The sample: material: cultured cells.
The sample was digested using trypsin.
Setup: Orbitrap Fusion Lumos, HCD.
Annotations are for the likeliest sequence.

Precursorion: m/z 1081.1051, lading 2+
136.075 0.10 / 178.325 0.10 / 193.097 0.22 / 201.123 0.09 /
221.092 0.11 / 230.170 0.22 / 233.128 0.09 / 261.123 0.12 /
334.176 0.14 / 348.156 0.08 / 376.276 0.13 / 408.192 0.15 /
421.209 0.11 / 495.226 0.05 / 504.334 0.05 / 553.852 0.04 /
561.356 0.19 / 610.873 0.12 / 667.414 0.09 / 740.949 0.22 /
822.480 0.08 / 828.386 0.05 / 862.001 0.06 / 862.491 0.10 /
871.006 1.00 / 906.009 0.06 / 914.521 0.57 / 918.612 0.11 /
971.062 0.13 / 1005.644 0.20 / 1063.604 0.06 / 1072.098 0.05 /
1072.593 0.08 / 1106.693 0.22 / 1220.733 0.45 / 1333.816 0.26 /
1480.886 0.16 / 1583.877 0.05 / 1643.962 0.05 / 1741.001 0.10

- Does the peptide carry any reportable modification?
  Yes, record a TMT 6/10/11-plex tag on K12 and a TMT 6/10/11-plex tag on K15.

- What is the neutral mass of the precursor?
  M = (m/z − 1.00728) × 2 = 2160.196 Da.

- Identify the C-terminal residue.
  K (lysine).

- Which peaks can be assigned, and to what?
  871.006  y11(2+)
914.521  y12(2+)
1220.733  y7
1333.816  y8
193.097  a2
1106.693  y6
230.170  whole tag
740.949  y9(2+)
1005.644  y5
561.356  y3
1480.886  y9
408.192  internal PYF
334.176  b3
376.276  y1
971.062  y13(2+)
610.873  y7(2+)
261.123  internal PY
221.092  b2
421.209  b4
918.612  y4
136.075  imm. Y
862.491  y11-NH3(2+)
1741.001  y11
233.128  internal PY-CO
667.414  y8(2+)
201.123  internal IS
1072.593  prec-NH3(2+)
348.156  internal SPY
822.480  y10(2+)
862.001  y11-H2O(2+)
906.009  y12-NH3(2+)
828.386  b7
495.226  internal SPYF
504.334  y2
1643.962  y10
1072.098  prec-H2O(2+)

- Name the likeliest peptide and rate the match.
  GYISPYFINTSK(+229.16)GQK(+229.16)
Est. probability: 99%
Not ruled out: none

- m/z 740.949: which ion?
  mz=740.949; ion=y9(2+); description=the last 9 residues (FINTSKGQK), charge 2+

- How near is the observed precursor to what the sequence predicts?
  That is an error of -1.3 ppm, since the calculated m/z is 1081.1065.

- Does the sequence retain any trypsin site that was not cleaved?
  No cut occurred after K12, so the count is 1.